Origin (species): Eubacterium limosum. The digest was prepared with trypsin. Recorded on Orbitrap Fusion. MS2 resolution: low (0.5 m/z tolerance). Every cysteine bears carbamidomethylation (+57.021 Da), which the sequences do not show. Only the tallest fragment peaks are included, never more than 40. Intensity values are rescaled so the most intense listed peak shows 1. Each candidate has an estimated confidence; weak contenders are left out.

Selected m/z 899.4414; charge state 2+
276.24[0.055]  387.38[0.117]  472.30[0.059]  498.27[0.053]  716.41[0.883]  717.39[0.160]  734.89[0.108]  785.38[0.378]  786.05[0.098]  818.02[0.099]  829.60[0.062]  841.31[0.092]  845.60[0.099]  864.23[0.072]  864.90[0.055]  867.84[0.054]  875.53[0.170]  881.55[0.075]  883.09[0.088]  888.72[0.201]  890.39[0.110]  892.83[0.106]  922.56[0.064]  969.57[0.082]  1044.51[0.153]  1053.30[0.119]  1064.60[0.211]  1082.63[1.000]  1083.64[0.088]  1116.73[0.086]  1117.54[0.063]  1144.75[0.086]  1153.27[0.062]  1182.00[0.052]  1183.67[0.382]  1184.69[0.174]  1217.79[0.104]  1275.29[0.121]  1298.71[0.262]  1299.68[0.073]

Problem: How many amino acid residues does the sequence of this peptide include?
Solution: Peptide length = 16 residues.

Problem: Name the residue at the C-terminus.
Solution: K = lysine.

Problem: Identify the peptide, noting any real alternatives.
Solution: DITGLDPQEIPLDDEK
Estimated confidence: 0.99

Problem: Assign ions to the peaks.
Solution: y2+ (276.24), y6+ (716.41), y7+ (829.60), y10+ (1183.67), y11+ (1298.71), y13++ (734.89), y14++ (785.38), b4+ (387.38), b9+ (969.57), b10+ (1082.63), b10-H2O+ (1064.60), a5+ (472.30), parent-H2O++ (890.39), y6+ iso1 (717.39), b10+ iso1 (1083.64), y10+ iso1 (1184.69), y11+ iso1 (1299.68)

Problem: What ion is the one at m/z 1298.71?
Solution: The ion observed at m/z 1298.71 is y11+. It represents the last 11 residues (DPQEIPLDDEK), charge 1+.